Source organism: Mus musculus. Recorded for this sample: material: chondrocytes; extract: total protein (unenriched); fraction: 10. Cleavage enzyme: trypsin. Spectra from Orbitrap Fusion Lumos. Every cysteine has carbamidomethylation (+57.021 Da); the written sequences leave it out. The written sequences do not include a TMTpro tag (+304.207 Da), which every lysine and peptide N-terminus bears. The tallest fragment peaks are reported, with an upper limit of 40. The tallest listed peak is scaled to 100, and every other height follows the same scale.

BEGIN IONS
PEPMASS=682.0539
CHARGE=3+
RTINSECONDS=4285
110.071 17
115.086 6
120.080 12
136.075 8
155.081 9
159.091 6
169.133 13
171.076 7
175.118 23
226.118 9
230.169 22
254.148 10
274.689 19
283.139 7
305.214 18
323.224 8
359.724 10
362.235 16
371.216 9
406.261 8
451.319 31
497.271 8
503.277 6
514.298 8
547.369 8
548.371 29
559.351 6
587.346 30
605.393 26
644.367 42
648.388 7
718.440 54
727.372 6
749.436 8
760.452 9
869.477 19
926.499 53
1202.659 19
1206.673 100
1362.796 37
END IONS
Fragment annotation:
y4: 718.440
b7: 926.499
b4: 644.367
y1: 451.319
b3: 587.346
y2: 548.371
y3: 605.393
b6: 869.477
y2(2+): 274.689
whole tag: 305.214
b1: 362.235
immonium F: 120.080
int GPV: 254.148
y4(2+): 359.724
int PQ: 226.118
int GP: 155.081
int P[+15.9949]G: 171.076
int PQG: 283.139
a3: 559.351
Peptide matches:
- GPQGPQGPVGFP[+15.9949]GPK (90%)
PTMs: oxidation on P12; Precursor mass error: +0.0 ppm; Share of listed intensity explained: 55%; Precursor neutral mass: 2043.140 Da; Stretches of unproven order: P2-Q3, P5-Q6, P8-F11